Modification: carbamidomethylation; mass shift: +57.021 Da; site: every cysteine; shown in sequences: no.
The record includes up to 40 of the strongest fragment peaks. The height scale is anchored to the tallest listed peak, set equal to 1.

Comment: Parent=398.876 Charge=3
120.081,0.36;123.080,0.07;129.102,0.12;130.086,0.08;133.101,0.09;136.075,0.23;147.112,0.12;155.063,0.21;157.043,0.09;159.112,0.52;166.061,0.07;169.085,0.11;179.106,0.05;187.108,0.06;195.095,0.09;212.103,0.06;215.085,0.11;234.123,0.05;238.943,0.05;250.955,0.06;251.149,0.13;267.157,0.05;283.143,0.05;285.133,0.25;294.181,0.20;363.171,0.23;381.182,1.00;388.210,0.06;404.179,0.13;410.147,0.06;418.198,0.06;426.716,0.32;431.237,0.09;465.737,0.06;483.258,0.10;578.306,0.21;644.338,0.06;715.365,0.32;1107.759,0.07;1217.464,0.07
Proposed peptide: [Carbamyl]-SVLHHFHFK (secure, 99%)
Modifications: carbamylation on the N-terminus
Elemental formula: C57H79N17O12
Share of listed intensity explained: 34%
Cleavages seen: 7 of 8
Source protein: Periodic tryptophan protein 2 homolog (PWP2, Q15269)
Position in protein: 88-96
Stretches of unproven order: S1-V2
Labelled peaks: 147.112 (y1 +K) | 294.181 (y2 +F) | 431.237 (y3 +H) | 578.306 (y4 +F) | 715.365 (y5 +H) | 426.716 (y6 2+ +H) | 483.258 (y7 2+ +L) | 129.102 (y1-H2O) | 130.086 (y1-NH3) | 418.198 (y6-NH3 2+) | 212.103 (b2-H2O) | 388.210 (internal-LHH) | 120.081 (imm(F))

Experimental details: The sample originates from Homo sapiens. Experimental condition: run type: fraction series; strain: HEK293; material: cells; dose: 1 mg peptide; fraction: 06. Proteins were digested with trypsin. Ions fragmented via HCD.